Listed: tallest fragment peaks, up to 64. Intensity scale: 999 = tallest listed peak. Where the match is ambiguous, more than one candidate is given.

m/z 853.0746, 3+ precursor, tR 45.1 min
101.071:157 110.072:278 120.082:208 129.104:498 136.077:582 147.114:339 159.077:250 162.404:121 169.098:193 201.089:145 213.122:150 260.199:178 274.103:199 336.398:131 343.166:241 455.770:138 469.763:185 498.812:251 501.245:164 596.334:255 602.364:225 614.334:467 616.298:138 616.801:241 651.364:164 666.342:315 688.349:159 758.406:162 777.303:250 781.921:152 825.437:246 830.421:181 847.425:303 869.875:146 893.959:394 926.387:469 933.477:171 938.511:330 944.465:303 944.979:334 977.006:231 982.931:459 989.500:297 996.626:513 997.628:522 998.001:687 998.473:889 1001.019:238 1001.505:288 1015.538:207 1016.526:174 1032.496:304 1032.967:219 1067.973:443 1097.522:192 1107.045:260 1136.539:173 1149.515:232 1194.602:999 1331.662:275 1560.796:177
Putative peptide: TGDASMPGNPALNSSDLANLVAYLK and a calcium ion in place of two protons (+37.947 Da), position not fixed by the fragments
Match probability: 40%
Also possible: other (prob. 60%)
Neutral mass: 2556.202 Da
Interpreted peaks: y1-H2O = 129.104, Imm-Y = 136.077, y1 = 147.114, b2 = 159.077, y2 = 260.199, b3 = 274.103, y12 2+ = 666.342, y19-NH3 2+ = 989.500, y19 2+ = 998.001, y21 2+ = 1107.045, y12 = 1331.662

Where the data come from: In terms of species, the sample is from Acididesulfobacillus acetoxydans. Experimental condition: strain: DSM 29876; material: cells; medium: anoxic basal medium with glycerol and yeast extract; time: mid-exponential phase; treatment: nitrate as electron acceptor (20 mM nitrate). The proteins had been digested by trypsin. Acquisition: HCD on Orbitrap Exploris 480.